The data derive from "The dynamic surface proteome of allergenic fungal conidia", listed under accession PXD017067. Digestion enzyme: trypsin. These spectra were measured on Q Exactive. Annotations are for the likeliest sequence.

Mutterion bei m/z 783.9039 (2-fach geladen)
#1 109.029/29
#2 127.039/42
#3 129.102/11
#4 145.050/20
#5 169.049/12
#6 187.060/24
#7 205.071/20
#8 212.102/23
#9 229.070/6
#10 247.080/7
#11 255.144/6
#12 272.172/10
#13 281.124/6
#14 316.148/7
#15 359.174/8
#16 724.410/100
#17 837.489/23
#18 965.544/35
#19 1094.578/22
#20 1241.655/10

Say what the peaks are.
272.172,y2+
724.410,y6+
837.489,y7+
965.544,y8+
1094.578,y9+
1241.655,y10+
212.102,b3+
255.144,y2-NH3+

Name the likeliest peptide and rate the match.
1. GGPNFEQLPINQPR - probable
2. GGPNFEQIPINQPR - unlikely
The sequence fits with Ile and with Leu.